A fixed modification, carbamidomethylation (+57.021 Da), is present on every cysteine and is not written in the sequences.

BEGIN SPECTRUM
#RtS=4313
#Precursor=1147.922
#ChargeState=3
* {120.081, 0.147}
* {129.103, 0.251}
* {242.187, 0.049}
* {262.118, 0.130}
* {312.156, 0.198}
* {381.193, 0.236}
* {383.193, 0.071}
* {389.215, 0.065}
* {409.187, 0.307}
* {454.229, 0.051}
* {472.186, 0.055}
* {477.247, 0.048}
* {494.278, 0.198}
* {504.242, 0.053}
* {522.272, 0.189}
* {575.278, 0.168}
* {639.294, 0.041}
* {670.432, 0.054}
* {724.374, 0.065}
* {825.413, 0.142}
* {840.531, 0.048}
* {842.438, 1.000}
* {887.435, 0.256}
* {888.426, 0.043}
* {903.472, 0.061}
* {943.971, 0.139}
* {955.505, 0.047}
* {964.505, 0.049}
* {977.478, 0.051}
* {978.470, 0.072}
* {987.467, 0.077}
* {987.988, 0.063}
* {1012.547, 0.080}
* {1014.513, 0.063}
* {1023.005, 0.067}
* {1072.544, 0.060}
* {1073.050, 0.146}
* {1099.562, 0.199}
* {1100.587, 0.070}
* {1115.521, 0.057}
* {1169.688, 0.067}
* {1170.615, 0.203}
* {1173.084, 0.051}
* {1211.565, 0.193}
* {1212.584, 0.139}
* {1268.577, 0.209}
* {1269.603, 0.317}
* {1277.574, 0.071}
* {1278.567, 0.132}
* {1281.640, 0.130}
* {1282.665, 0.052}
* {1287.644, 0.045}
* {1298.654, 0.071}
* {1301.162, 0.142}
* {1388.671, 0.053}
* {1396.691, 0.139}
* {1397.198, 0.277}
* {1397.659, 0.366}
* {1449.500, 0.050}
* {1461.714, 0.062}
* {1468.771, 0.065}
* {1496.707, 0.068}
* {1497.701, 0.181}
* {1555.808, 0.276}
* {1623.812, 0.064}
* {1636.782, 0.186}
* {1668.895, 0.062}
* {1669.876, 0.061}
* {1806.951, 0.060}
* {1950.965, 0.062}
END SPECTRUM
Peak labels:
842.438  y8
409.187  b4
1397.198  y28(2+) M+1
1555.808  y16
887.435  b17(2+)
129.103  y1-H2O
381.193  a4
1170.615  y12
1099.562  y11
494.278  a5
522.272  b5
1636.782  b16
575.278  y5
120.081  Imm-F
1073.050  b21(2+) M+1
825.413  y8-NH3
943.971  b18(2+)
1396.691  y28(2+)
1281.640  y13-NH3
262.118  b3
1012.547  y10
978.470  b19-H2O(2+)
1298.654  y13
1277.574  b13
1023.005  b20(2+)
1468.771  y15
389.215  y3
1014.513  b20-NH3(2+)
1668.895  y17
903.472  y18(2+)
1072.544  b21(2+)
504.242  y4
454.229  int PGLAD
977.478  b9
242.187  int IK
955.505  y9
639.294  b13(2+)
Putative IDs: {"GFGFIKPDDGGADIFVHISAVQASGLPGLADNQK": "very high"}
PTMs: none | Formula: C155H237N41O48 | Backbone bonds with an ion: 20 of 33 | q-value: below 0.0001 | Source protein: Cold-shock family protein (BruAb1_1506, Q57C00) | Position in protein: 15-48 | Taxon: Brucella abortus | Precursor neutral mass: 3440.744 Da | Order not fixed by the main ion series: G1-G3, P7-D9, G10-D13, I14-V16, P27-L29, N32-K34

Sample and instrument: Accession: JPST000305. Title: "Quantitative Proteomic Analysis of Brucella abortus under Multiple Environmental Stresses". This one is from Brucella abortus. Sample details: strain: 104-M; material: cells. Protein digestion was performed with trypsin. The experiment used Q Exactive as its mass spectrometer.